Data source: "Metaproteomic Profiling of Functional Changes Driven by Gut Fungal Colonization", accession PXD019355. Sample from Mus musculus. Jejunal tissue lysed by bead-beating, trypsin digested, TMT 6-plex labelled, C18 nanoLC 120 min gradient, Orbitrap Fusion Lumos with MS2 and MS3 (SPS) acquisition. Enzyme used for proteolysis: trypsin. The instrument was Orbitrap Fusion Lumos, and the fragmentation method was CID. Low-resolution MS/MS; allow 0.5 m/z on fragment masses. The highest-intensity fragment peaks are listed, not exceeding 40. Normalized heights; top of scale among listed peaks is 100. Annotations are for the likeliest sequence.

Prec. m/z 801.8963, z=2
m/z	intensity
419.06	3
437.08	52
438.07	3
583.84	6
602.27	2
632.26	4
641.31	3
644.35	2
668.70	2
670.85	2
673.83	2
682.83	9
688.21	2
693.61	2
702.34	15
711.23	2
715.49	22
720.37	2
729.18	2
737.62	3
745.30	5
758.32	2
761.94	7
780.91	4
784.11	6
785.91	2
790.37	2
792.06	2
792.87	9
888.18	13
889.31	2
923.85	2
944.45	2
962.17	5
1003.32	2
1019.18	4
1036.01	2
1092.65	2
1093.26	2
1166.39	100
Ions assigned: 419.06 -> y(4)-H2O, 437.08 -> y(4), 438.07 -> y(4) isotope, 602.27 -> b(3), 641.31 -> y(6), 715.49 -> b(4), 792.87 -> precursor-H2O^2, 888.18 -> y(8), 889.31 -> y(8) isotope, 962.17 -> b(6), 1019.18 -> b(7), 1166.39 -> b(8)
Hits:
* [TMT6plex]-VC[Carbamidomethyl]LISC[Carbamidomethyl]GFPTGY 0.90
Mods: a TMT 6/10/11-plex tag on the N-terminus, carbamidomethylation on C2 and carbamidomethylation on C6
Molecular formula: C69[13C]4H112N15[15N]O20S2
Matched intensity: 70%
Bond coverage: 5 of 11
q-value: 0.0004
Organism: Mus musculus
Neutral mass: 1601.778 Da
Peptide ends: one end was not made by the enzyme
Residues the ladder does not order: V1-L3, S5-C6, P9-Y12